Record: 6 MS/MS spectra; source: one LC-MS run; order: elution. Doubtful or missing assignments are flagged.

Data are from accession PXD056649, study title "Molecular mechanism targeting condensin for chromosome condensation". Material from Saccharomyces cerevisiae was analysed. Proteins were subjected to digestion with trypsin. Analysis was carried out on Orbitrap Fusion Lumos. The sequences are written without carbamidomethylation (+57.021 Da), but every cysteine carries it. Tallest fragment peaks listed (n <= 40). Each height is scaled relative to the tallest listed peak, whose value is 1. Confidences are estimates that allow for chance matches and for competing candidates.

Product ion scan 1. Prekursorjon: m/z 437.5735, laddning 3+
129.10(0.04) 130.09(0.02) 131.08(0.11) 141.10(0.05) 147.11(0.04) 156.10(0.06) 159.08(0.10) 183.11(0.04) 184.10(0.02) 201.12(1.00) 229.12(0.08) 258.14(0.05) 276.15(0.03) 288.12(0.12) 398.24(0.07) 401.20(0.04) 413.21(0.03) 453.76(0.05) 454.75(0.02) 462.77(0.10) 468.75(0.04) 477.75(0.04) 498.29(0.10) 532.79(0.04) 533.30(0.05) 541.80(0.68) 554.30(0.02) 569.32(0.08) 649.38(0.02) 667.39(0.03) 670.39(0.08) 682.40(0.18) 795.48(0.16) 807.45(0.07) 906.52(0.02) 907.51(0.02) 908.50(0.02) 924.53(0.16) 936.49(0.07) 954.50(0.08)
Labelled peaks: 147.11 (y1 +K) | 276.15 (y2 +E) | 413.21 (y3 +H) | 569.32 (y4 +R) | 682.40 (y5 +I) | 795.48 (y6 +I) | 398.24 (y6(2+)) | 924.53 (y7 +E) | 462.77 (y7(2+)) | 498.29 (y8(2+) +A) | 541.80 (y9(2+) +S) | 229.12 (b2 +DI) | 129.10 (y1-H2O) | 130.09 (y1-NH3) | 258.14 (y2-H2O) | 906.52 (y7-H2O) | 453.76 (y7-H2O(2+)) | 532.79 (y9-H2O(2+)) | 201.12 (a2) | 131.08 (int(SA-CO)) | 159.08 (int(SA)) | 288.12 (int(SAE)) | 401.20 (int(ISAE)) | 533.30 (y9-H2O(2+) 13C)
Proposed peptide: DISAEIIRHEK (99%)

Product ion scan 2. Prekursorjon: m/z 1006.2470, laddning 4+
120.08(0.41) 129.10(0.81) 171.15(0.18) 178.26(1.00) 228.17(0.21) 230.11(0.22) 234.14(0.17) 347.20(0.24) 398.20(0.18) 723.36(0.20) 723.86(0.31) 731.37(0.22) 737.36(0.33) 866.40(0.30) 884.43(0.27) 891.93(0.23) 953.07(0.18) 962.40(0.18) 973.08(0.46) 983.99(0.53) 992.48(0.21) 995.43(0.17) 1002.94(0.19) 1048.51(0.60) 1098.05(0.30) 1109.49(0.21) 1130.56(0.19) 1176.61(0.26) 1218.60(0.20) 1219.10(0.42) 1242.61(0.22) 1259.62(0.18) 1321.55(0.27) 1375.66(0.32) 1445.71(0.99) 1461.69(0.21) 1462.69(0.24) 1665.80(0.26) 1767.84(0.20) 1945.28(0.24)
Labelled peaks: none
Proposed peptide: none found

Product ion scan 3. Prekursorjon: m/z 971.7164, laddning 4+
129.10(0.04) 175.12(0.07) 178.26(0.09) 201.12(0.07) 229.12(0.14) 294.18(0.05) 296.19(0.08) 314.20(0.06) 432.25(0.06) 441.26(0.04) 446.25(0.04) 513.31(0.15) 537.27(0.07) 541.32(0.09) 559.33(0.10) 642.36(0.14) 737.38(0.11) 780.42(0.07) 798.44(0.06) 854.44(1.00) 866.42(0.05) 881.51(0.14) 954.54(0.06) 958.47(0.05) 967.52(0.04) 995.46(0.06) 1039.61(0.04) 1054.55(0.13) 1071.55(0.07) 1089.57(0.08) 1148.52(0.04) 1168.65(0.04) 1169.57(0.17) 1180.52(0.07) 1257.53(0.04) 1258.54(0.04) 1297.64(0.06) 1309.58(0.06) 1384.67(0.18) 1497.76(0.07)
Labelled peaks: none
Proposed peptide: no peptide assigned

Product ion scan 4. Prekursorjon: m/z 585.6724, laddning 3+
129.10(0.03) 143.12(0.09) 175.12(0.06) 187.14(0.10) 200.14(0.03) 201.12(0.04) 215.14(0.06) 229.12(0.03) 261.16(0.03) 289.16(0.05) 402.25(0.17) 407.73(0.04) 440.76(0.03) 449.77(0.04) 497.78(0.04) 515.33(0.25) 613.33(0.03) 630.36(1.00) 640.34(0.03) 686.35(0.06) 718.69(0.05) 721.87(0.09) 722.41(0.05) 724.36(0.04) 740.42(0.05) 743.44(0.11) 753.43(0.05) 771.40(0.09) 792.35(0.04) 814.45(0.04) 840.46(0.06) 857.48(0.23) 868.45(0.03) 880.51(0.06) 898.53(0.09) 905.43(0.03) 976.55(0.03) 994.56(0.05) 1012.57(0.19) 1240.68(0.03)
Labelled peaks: none
Proposed peptide: no confident match

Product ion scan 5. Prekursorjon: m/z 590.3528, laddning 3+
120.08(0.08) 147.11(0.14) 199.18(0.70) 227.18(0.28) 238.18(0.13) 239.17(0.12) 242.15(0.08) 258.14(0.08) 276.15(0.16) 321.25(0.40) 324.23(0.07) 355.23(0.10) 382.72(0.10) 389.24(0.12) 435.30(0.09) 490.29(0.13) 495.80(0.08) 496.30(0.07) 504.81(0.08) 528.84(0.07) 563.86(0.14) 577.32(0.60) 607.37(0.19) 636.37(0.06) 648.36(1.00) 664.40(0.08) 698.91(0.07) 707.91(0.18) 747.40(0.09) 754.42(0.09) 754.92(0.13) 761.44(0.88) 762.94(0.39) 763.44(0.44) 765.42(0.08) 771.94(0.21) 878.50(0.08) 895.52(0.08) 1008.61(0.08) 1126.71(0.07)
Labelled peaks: 147.11 (y1 +K) | 895.52 (y7) | 1008.61 (y8 +I) | 504.81 (y8(2+)) | 707.91 (y11(2+) +DKY) | 771.94 (y12(2+) +Q) | 227.18 (b2 +LI) | 355.23 (b3 +Q) | 878.50 (y7-NH3) | 495.80 (y8-H2O(2+)) | 496.30 (y8-NH3(2+)) | 698.91 (y11-H2O(2+)) | 762.94 (y12-H2O(2+)) | 763.44 (y12-NH3(2+)) | 199.18 (a2)
Proposed peptide: LIQDKYIQKEHLIK (30%)

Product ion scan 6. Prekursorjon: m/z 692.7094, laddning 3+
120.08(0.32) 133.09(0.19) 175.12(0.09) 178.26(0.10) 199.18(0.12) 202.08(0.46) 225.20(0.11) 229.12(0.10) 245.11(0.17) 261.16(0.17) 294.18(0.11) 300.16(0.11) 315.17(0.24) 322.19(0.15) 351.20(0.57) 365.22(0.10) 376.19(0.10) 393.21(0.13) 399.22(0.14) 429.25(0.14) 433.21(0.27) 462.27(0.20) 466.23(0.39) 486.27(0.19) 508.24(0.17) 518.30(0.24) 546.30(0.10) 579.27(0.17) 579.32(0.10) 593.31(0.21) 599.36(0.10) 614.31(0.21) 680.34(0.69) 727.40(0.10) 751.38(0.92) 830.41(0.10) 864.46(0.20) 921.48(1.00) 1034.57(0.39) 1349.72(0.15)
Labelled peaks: 593.31 (y5) | 680.34 (y6 +S) | 751.38 (y7 +A) | 376.19 (y7(2+)) | 864.46 (y8 +L) | 1034.57 (y10 +AV) | 546.30 (y11(2+) +G) | 315.17 (y3-H2O) | 399.22 (b6-H2O(2+)) | 120.08 (immonium F)
Proposed peptide: RKHM[Oxidation]VFIGGAVLASIM[Oxidation]ADK (45%)